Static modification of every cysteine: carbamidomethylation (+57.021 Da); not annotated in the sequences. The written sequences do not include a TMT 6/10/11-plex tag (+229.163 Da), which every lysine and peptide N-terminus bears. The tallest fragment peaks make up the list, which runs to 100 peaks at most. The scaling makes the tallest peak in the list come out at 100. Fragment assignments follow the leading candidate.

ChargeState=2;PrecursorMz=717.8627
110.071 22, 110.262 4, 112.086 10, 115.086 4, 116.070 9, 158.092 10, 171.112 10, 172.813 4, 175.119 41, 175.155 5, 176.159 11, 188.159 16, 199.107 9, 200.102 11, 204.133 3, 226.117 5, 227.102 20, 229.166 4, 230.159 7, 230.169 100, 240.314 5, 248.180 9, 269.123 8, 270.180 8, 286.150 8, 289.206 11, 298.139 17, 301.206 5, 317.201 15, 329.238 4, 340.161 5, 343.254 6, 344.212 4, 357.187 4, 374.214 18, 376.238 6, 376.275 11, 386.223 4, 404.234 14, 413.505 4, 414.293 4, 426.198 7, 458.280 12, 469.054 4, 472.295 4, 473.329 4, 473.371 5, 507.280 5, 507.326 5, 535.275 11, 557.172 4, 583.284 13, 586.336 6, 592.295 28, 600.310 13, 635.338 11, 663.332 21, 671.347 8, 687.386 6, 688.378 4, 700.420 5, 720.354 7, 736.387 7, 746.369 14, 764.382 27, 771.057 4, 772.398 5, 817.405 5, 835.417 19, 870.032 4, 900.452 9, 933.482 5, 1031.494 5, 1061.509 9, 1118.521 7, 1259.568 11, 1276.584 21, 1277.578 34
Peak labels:
112.086,R-NH3 immonium
158.092,y1-NH3
175.119,y1
230.169,whole tag
286.150,y2-NH3
289.206,a1
298.139,internal APE
317.201,b1
357.187,y3-NH3
374.214,y3
376.238,a2
386.223,b2-H2O
404.234,b2
426.198,internal PEAQ
507.280,a3
535.275,b3
583.284,y5-NH3
592.295,b4
600.310,y5
635.338,a5
663.332,b5
671.347,y6
736.387,a6
746.369,b6-H2O
764.382,b6
772.398,y7
817.405,b7-H2O
835.417,b7
900.452,y9
1031.494,y10
1061.509,b9
1118.521,y11
Putative peptide: SSMGATAPEAQR (99%)
Molecular formula: C55[13C]4H100N17[15N]O21S; Error: -1.9 ppm; Share of listed intensity explained: 57%; Cleavages seen: 9 of 11; From protein: Protrudin (ZFYVE27, Q5T4F4); Position in protein: 385-396; Protein's organism: Homo sapiens; Measured neutral mass: 1433.711 Da; Residues the ladder does not order: P8-E9, A10-Q11

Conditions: Species: Homo sapiens. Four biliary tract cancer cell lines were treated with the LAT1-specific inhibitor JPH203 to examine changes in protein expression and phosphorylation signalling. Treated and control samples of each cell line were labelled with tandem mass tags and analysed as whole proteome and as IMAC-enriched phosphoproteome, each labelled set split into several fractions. Experimental condition: strain: KKU-100; material: biliary tract cancer cells; extract: whole proteome. Digestion enzyme: trypsin. Acquired on Q Exactive.